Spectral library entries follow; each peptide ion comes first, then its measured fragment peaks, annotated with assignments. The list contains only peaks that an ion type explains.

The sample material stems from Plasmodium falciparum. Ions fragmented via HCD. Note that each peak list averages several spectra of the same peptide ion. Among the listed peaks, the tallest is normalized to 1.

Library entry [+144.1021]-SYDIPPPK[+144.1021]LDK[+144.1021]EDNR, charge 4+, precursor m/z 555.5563
136.076 | 0.065 = imm Y
145.109 | 0.074 = whole tag
157.108 | 0.016 = y1-18
158.092 | 0.030 = y1-17
175.119 | 0.082 = y1
232.141 | 0.029 = b1
272.135 | 0.170 = y2-17
289.162 | 0.239 = y2
395.205 | 0.026 = b2
402.246 | 0.091 = int. K[+144.1021]E
403.218 | 0.077 = y5^2
468.270 | 0.032 = y9^3
492.221 | 0.018 = b3-18
500.618 | 0.139 = y10^3
510.232 | 1.000 = b3
517.273 | 0.103 = y7^2
532.969 | 0.305 = y11^3
551.054 | 0.025 = precursor-18^4
551.303 | 0.041 = precursor-17^4
570.664 | 0.093 = y12^3
595.320 | 0.039 = a4
598.369 | 0.047 = int. PK[+144.1021]LD
623.315 | 0.405 = b4
644.354 | 0.197 = b13^3
653.372 | 0.055 = y8^2
692.890 | 0.018 = y9-18^2
693.383 | 0.032 = y9-17^2
695.420 | 0.046 = int. PPK[+144.1021]LD
701.898 | 0.282 = y9^2
707.892 | 0.032 = b10^2
741.421 | 0.022 = y10-18^2
741.913 | 0.021 = y10-17^2
750.425 | 0.260 = y10^2
792.474 | 0.035 = int. PPPK[+144.1021]LD
798.951 | 0.131 = y11^2
805.429 | 0.061 = y5
Posterior probability: 99%

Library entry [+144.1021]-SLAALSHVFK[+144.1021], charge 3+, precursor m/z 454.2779
110.072 | 0.057 = imm H
145.109 | 0.205 = whole tag
173.129 | 0.043 = int. LS-28
201.124 | 0.025 = int. LS
207.088 | 0.033 = int. SH-18
209.140 | 0.031 = int. HV-28
225.098 | 0.048 = int. SH
232.141 | 0.067 = b1
237.135 | 0.026 = int. HV
274.189 | 0.027 = y1-17
291.216 | 0.835 = y1
345.226 | 0.142 = b2
388.269 | 0.227 = a3
412.742 | 0.026 = b7^2
416.263 | 0.350 = b3
420.276 | 0.026 = y2-18
438.284 | 1.000 = y2
448.272 | 0.025 = precursor-18^3
459.307 | 0.038 = a4
487.301 | 0.515 = b4
537.353 | 0.469 = y3
572.391 | 0.033 = a5
600.386 | 0.158 = b5
669.407 | 0.263 = b6-18
674.412 | 0.055 = y4
687.417 | 0.128 = b6
761.439 | 0.042 = y5
Posterior probability: 99%

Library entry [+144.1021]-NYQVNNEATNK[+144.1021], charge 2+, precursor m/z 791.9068
136.075 | 0.093 = imm Y
145.108 | 0.273 = whole tag
259.151 | 0.184 = b1
291.214 | 0.691 = y1
388.230 | 0.154 = y2-17
394.219 | 0.083 = a2
405.258 | 0.319 = y2
422.216 | 0.143 = b2
488.294 | 0.093 = y3-18
506.305 | 0.905 = y3
522.279 | 0.194 = a3
550.274 | 1.000 = b3
559.327 | 0.053 = y4-18
577.344 | 0.403 = y4
621.346 | 0.056 = a4
632.319 | 0.074 = b4-17
649.342 | 0.329 = b4
688.380 | 0.084 = y5-18
735.388 | 0.057 = a5
763.382 | 0.338 = b5
782.896 | 0.312 = precursor-18^2
783.395 | 0.502 = precursor-17^2
803.405 | 0.072 = y6-17
820.429 | 0.381 = y6
877.422 | 0.065 = b6
934.467 | 0.251 = y7
1033.538 | 0.187 = y8
Posterior probability: 99%

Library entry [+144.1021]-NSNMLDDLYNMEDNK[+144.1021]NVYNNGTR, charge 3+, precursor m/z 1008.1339
136.072 | 0.810 = imm Y
145.105 | 0.573 = whole tag
158.089 | 0.133 = y1-17
175.115 | 0.441 = y1
184.067 | 0.109 = int. SN-18
201.119 | 0.091 = int. LD-28
202.077 | 0.439 = int. SN
218.091 | 0.093 = int. NM-28
229.088 | 0.128 = int. NN
229.113 | 0.084 = int. LD
230.072 | 0.060 = int. DN
231.056 | 0.053 = int. DD
231.151 | 0.179 = a1
246.085 | 0.117 = int. NM
259.146 | 0.572 = b1
276.160 | 0.055 = y2
278.107 | 0.202 = int. YN
316.155 | 0.066 = y3-17
318.183 | 0.091 = a2
333.116 | 0.083 = int. SNM
333.181 | 0.188 = y3
344.138 | 0.287 = int. LDD
346.177 | 0.174 = b2
387.239 | 0.106 = int. NK[+144.1021]
391.189 | 0.053 = int. LYN
430.195 | 0.144 = y4-17
432.224 | 0.143 = a3
442.208 | 0.142 = b3-18
443.189 | 0.103 = b3-17
447.223 | 0.208 = y4
460.218 | 1.000 = b3
475.177 | 0.070 = int. MLDD
501.277 | 0.079 = int. NK[+144.1021]N
544.238 | 0.130 = y5-17
561.264 | 0.334 = y5
563.263 | 0.376 = a4
574.230 | 0.064 = b4-17
591.257 | 0.764 = b4
600.348 | 0.077 = int. NK[+144.1021]NV
605.316 | 0.155 = y9^2
616.305 | 0.050 = int. DNK[+144.1021]N
653.824 | 0.146 = y10-17^2
662.337 | 0.720 = y10^2
676.344 | 0.071 = a5
704.341 | 0.222 = b5
707.296 | 0.059 = y6-17
719.850 | 0.108 = y11^2
724.325 | 0.522 = y6
784.371 | 0.064 = y12^2
802.339 | 0.066 = b6-17
819.366 | 0.296 = b6
823.394 | 0.221 = y7
849.890 | 0.094 = y13^2
898.401 | 0.065 = y14-17^2
906.911 | 0.115 = y14^2
916.379 | 0.055 = b7-18
917.368 | 0.110 = b7-17
920.409 | 0.093 = y8-17
934.392 | 0.664 = b7
937.436 | 0.346 = y8
988.441 | 0.079 = y15^2
1044.986 | 0.098 = y16^2
1047.476 | 0.169 = b8
1306.653 | 0.055 = y10-17
1323.674 | 0.224 = y10
1438.703 | 0.111 = y11
1567.742 | 0.088 = y12
1812.817 | 0.055 = y14
Posterior probability: 99%

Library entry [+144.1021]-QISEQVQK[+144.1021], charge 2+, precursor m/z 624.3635
145.109 | 0.180 = whole tag
245.173 | 0.036 = a1
273.168 | 0.093 = b1
273.205 | 0.019 = y1-18
274.189 | 0.026 = y1-17
291.215 | 0.395 = y1
386.253 | 0.055 = b2
401.264 | 0.135 = y2-18
402.247 | 0.259 = y2-17
419.274 | 0.078 = y2
455.275 | 0.052 = b3-18
473.283 | 0.046 = b3
518.343 | 0.172 = y3
584.318 | 0.025 = b4-18
602.322 | 0.040 = b4
615.356 | 0.175 = precursor-18^2
615.851 | 1.000 = precursor-17^2
628.390 | 0.022 = y4-18
629.376 | 0.068 = y4-17
646.402 | 0.105 = y4
730.386 | 0.125 = b5
775.445 | 0.057 = y5
829.457 | 0.094 = b6
862.475 | 0.211 = y6
957.514 | 0.048 = b7
975.561 | 0.141 = y7
Posterior probability: 99%

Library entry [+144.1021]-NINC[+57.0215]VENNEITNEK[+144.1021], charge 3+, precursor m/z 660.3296
133.040 | 0.072 = imm C(cam)
145.105 | 0.347 = whole tag
259.147 | 0.184 = b1
291.209 | 1.000 = y1
344.235 | 0.040 = a2
358.129 | 0.040 = int. ENN
372.229 | 0.135 = b2
402.240 | 0.163 = y2-18
420.250 | 0.163 = y2
486.272 | 0.224 = b3
517.266 | 0.065 = y3-17
534.292 | 0.152 = y3
617.334 | 0.035 = y4-18
618.307 | 0.110 = y4-17
635.339 | 0.318 = y4
646.299 | 0.235 = b4
730.414 | 0.101 = y5-18
745.367 | 0.080 = b5
748.424 | 0.098 = y5
874.410 | 0.071 = b6
Posterior probability: 99%